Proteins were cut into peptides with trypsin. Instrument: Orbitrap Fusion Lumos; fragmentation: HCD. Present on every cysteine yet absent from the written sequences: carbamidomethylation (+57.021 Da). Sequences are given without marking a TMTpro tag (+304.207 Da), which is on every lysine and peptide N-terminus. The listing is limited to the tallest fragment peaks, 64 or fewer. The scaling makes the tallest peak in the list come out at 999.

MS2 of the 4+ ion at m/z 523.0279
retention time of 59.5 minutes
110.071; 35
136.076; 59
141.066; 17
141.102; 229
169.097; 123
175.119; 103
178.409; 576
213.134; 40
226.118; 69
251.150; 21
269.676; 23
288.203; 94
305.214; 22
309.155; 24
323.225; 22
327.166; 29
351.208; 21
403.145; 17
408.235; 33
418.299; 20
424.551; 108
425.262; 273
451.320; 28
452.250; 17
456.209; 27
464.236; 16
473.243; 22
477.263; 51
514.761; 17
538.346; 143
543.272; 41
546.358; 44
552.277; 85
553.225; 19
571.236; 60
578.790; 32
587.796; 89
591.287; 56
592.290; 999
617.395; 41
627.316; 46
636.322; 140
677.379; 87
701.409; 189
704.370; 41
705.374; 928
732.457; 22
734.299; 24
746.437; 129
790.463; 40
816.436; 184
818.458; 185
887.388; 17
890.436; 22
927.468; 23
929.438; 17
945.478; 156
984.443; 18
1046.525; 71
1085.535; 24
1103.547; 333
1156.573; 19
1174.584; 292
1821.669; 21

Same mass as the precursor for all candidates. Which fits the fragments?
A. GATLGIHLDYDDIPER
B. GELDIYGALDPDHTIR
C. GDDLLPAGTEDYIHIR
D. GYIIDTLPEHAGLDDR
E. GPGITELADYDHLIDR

It is C, GDDLLPAGTEDYIHIR.

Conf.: 99%
Ions assigned:
175.119,y1
288.203,y2
425.262,y3
213.134,y3²⁺
538.346,y4
269.676,y4²⁺
701.409,y5
351.208,y5²⁺
816.436,y6
945.478,y7
473.243,y7²⁺
1046.525,y8
1103.547,y9
552.277,y9²⁺
1174.584,y10
587.796,y10²⁺
636.322,y11²⁺
424.551,y11³⁺
477.263,b2
592.290,b3
705.374,b4
818.458,b5
408.235,y3-NH3
927.468,y7-H2O
464.236,y7-H2O²⁺
514.761,y8-H2O²⁺
1085.535,y9-H2O
543.272,y9-H2O²⁺
1156.573,y10-H2O
578.790,y10-H2O²⁺
627.316,y11-H2O²⁺
677.379,a4
790.463,a5
141.102,int(PA-CO)
169.097,int(PA)
226.118,int(PAG)
251.150,int(IH)
327.166,int(PAGT)
403.145,int(GTED)
456.209,int(PAGTE)
571.236,int(PAGTED)
110.071,Imm-H
136.076,Imm-Y
305.214,tag ion